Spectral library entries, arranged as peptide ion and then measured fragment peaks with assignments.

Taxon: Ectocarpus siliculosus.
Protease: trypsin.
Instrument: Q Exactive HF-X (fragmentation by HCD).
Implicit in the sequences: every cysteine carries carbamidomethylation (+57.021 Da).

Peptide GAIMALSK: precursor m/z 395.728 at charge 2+
- 56.050 [19]
- 58.066 [56]
- 69.071 [24]
- 70.066 [121]
- 72.082 [260]
- 74.061 [38]
- 81.071 [71]
- 84.045 [31]
- 84.082 [164] imm K-NH3
- 85.065 [19]
- 86.097 [1000] imm L/I
- 101.071 [92] a2
- 102.056 [33]
- 102.092 [33]
- 104.053 [25] imm M
- 110.072 [53]
- 120.081 [112]
- 123.117 [315]
- 129.066 [45] b2
- 129.103 [275] y1-H2O
- 130.087 [51] y1-NH3
- 136.076 [84]
- 140.144 [91]
- 143.095 [60]
- 143.118 [20]
- 145.050 [26]
- 147.113 [139] y1
- 157.134 [20]
- 162.077 [18]
- 169.134 [28]
- 171.126 [401]
- 173.129 [50]
- 175.120 [89]
- 178.054 [19]
- 183.150 [18]
- 184.134 [68]
- 184.170 [57]
- 185.165 [449]
- 187.144 [35]
- 193.139 [40]
- 197.129 [27]
- 199.180 [38]
- 201.124 [31] y4-NH3++
- 202.086 [18]
- 202.108 [404]
- 209.031 [39]
- 210.026 [79]
- 213.160 [79]
- 215.139 [64]
- 215.612 [31]
- 216.136 [18] y2-H2O
- 217.082 [33]
- 217.137 [33]
- 230.151 [30]
- 234.146 [62] y2
- 242.150 [29] b3
- 243.149 [42]
- 244.167 [34]
- 248.161 [113]
- 258.172 [34]
- 262.130 [30]
- 284.186 [60]
- 284.684 [65]
- 285.186 [118]
- 288.205 [30]
- 301.214 [34]
- 303.539 [37]
- 303.876 [22]
- 304.211 [18]
- 312.715 [34]
- 313.217 [61]
- 316.168 [32] int AIM
- 324.218 [29]
- 325.725 [19]
- 326.225 [24]
- 330.165 [45]
- 334.728 [55]
- 335.731 [59]
- 341.246 [25]
- 345.180 [19]
- 345.684 [20]
- 347.231 [19] y3
- 361.244 [58]
- 369.999 [20]
- 405.717 [26]
- 413.272 [31]
- 413.773 [38]
- 418.269 [46] y4
- 426.279 [22]
- 431.216 [23]
- 435.285 [19]
- 446.241 [25]
- 485.289 [39]
- 549.307 [66] y5
- 550.317 [18]
- 577.318 [159]
- 577.876 [34]
- 578.313 [39]
- 586.384 [18]
- 676.388 [28]
ID confidence: firm

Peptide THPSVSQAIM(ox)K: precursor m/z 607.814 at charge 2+
- 84.082 [38] imm K-NH3
- 86.097 [44] imm L/I
- 100.113 [162]
- 101.071 [14] imm Q
- 108.497 [15]
- 110.072 [52] imm H
- 120.082 [13]
- 122.071 [10]
- 129.103 [123] y1-H2O
- 130.086 [21] y1-NH3
- 131.082 [34]
- 136.075 [11]
- 147.077 [11]
- 147.113 [49] y1
- 150.066 [13]
- 159.077 [32]
- 166.061 [103]
- 166.097 [13]
- 167.093 [159]
- 168.999 [60]
- 170.995 [36]
- 173.092 [21]
- 175.119 [23]
- 178.060 [23]
- 184.169 [24]
- 185.092 [23] int PS
- 186.123 [19]
- 193.108 [17]
- 195.088 [315]
- 195.109 [13]
- 204.077 [40]
- 210.026 [30]
- 211.119 [139] a2
- 215.583 [42]
- 218.150 [20]
- 221.103 [41] b2-H2O
- 222.088 [200]
- 230.150 [13] y2-CH4SO
- 232.140 [34]
- 239.114 [1000] b2
- 244.167 [14]
- 263.112 [11]
- 266.149 [15]
- 283.146 [10]
- 294.148 [71] y2
- 296.135 [14]
- 298.133 [12]
- 302.261 [14]
- 336.167 [34] b3
- 353.171 [28]
- 354.177 [297]
- 354.227 [12]
- 356.174 [199]
- 371.194 [11] int PSVS
- 390.198 [14]
- 400.220 [11] int SQAI
- 407.234 [16] y3
- 456.761 [21] y9-CH4SO++
- 478.268 [27] y4
- 488.762 [60] y9++
- 494.260 [10]
- 499.252 [11] int PSVSQ
- 516.284 [11]
- 522.273 [10] b5
- 525.287 [11] y10-CH4SO++
- 526.147 [13]
- 548.284 [18] y10-H2O++
- 552.277 [29]
- 557.288 [26] y10++
- 570.290 [55] int PSVSQA
- 575.817 [24] parent-CH4SO++
- 598.355 [14]
- 598.824 [17]
- 629.358 [19] y6-CH4SO
- 655.374 [15]
- 665.361 [16]
- 683.378 [62]
- 684.371 [17]
- 693.362 [44] y6
- 701.382 [21]
- 740.366 [12]
- 792.421 [20] y7
- 808.396 [32] b8
- 815.446 [33]
- 830.420 [14]
- 859.419 [14]
- 879.459 [33] y8
- 894.520 [13]
- 895.494 [12]
- 912.515 [313] y9-CH4SO
- 914.510 [11]
- 921.475 [19] b9
- 958.498 [26] y9-H2O
- 976.514 [429] y9
- 982.562 [21]
ID confidence: firm

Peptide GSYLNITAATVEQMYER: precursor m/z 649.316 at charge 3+
- 134.994 [70]
- 136.076 [427] imm Y
- 143.094 [20]
- 145.032 [20]
- 145.050 [36]
- 145.061 [23] b2
- 145.097 [32] int TA-CO
- 155.082 [15] int TA-H2O
- 155.118 [16]
- 166.160 [15]
- 173.093 [59] int TA
- 173.129 [68] int TV-CO
- 175.119 [131] y1
- 177.004 [844]
- 183.113 [31] int TV-H2O
- 189.076 [18]
- 200.139 [78] int LN-CO
- 201.124 [54] int TV
- 202.108 [102]
- 205.036 [106]
- 207.113 [21]
- 215.139 [16] int IT
- 222.062 [42]
- 226.119 [23] int TAA-H2O
- 228.135 [90] int LN
- 229.117 [28] int VE
- 240.098 [41] int EQ-H2O
- 244.130 [27] int TAA
- 245.150 [18]
- 249.160 [41] int YL-CO
- 254.151 [15]
- 258.110 [15] int EQ
- 262.093 [1000]
- 277.154 [23] int YL
- 284.188 [32]
- 284.684 [24]
- 285.185 [29]
- 287.136 [18] y2-NH3
- 288.107 [34]
- 289.092 [17]
- 290.114 [137] b3-H2O
- 302.277 [21]
- 304.162 [74] y2
- 308.124 [88] b3
- 311.171 [23] int NIT-H2O
- 325.724 [18]
- 327.168 [28]
- 329.182 [18] int NIT
- 344.172 [50]
- 354.661 [23] y5-H2O++
- 357.178 [17] int VEQ
- 366.190 [16]
- 371.139 [21]
- 382.209 [25]
- 391.198 [25] int YLN
- 393.212 [18] a4
- 421.210 [28] b4
- 426.232 [17]
- 450.199 [18] y3-NH3
- 467.225 [168] y3
- 485.286 [25]
- 490.230 [19]
- 517.243 [17] b5-H2O
- 518.224 [29] b5-NH3
- 535.250 [18] b5
- 554.292 [16]
- 555.277 [17]
- 567.362 [14]
- 598.266 [175] y4
- 603.314 [15]
- 613.300 [18]
- 630.325 [17] b6-H2O
- 631.309 [43] b6-NH3
- 640.802 [17] y11-H2O++
- 685.383 [15]
- 708.311 [20] y5-H2O
- 709.299 [59] y5-NH3
- 726.323 [250] y5
- 731.361 [15]
- 732.357 [21] b7-NH3
- 749.387 [19] b7
- 802.410 [25] b8-H2O
- 803.398 [22] b8-NH3
- 820.416 [17] b8
- 837.356 [48] y6-H2O
- 855.366 [398] y6
- 874.421 [15] b9-NH3
- 891.449 [18] b9
- 954.435 [124] y7
- 974.496 [24] b10-H2O
- 992.494 [17]
- 1055.482 [111] y8
- 1108.512 [24] y9-H2O
- 1109.496 [20] y9-NH3
- 1126.521 [69] y9
- 1179.536 [16] y10-H2O
- 1180.536 [17] y10-NH3
- 1197.550 [36] y10
- 1280.594 [24] y11-H2O
- 1298.607 [49] y11
ID confidence: firm

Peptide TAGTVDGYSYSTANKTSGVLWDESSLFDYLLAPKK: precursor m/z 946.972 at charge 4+
- 285.157 [108]
- 286.141 [89]
- 302.114 [81] int WD
- 302.256 [89]
- 302.296 [87]
- 303.169 [111]
- 313.151 [455] b4-H2O
- 331.161 [349] b4
- 372.261 [1000] y3
- 373.173 [129] int GTVD
- 394.209 [130]
- 412.225 [279] b5-H2O
- 430.230 [114] b5
- 431.156 [124] int WDE
- 443.297 [747] y4
- 527.246 [102] b6-H2O
- 545.256 [87] b6
- 556.382 [295] y5
- 575.252 [97]
- 612.256 [106]
- 626.277 [100]
- 669.469 [145] y6
- 711.328 [102]
- 747.331 [134] b8-H2O
- 756.402 [86]
- 825.340 [80]
- 832.535 [374] y7
- 846.438 [87]
- 853.406 [84]
- 858.395 [91]
- 872.433 [82]
- 892.431 [84]
- 906.449 [199] y15++
- 917.445 [87]
- 924.475 [104]
- 929.444 [160]
- 942.709 [84] parent-NH3++++
- 943.466 [85]
- 949.569 [83]
- 959.490 [108]
- 963.001 [180] y16++
- 969.472 [95]
- 978.472 [127] b20-H2O++
- 979.174 [90]
- 998.510 [98]
- 999.027 [195]
- 1007.505 [84] y27+++
- 1007.835 [193] y27+++ M+1
- 1062.531 [127]
- 1080.508 [97] b21++
- 1080.871 [158] y29+++
- 1081.219 [98]
- 1081.532 [224]
- 1094.626 [940] y9
- 1096.602 [196]
- 1113.880 [108]
- 1114.541 [106]
- 1119.213 [212] y30+++
- 1123.504 [80]
- 1131.528 [83]
- 1135.095 [86] y20++
- 1135.583 [165]
- 1152.246 [107] y31+++
- 1152.562 [249]
- 1153.548 [101]
- 1162.036 [88]
- 1186.567 [101]
- 1199.587 [90]
- 1204.919 [122] y33+++
- 1207.722 [338] y10
- 1209.680 [103]
- 1211.599 [84]
- 1243.590 [90]
- 1256.634 [157]
- 1257.157 [96]
- 1291.657 [119] y23++
- 1294.747 [599] y11
- 1342.201 [100] y24++
- 1343.696 [106]
- 1354.672 [96]
- 1381.780 [462] y12
- 1383.761 [182]
- 1385.701 [261] y25++
- 1386.247 [229]
- 1431.643 [139]
- 1467.242 [105] y26++
- 1510.833 [425] y13
- 1511.256 [222]
- 1511.776 [442]
- 1544.699 [153]
- 1545.711 [179]
- 1622.321 [101]
- 1625.839 [541] y14
- 1628.826 [115]
- 1678.818 [94]
- 1811.964 [305]
- 1812.922 [296]
- 1813.901 [227]
- 1924.991 [89] y16
- 1925.990 [117] y16 M+1
ID confidence: firm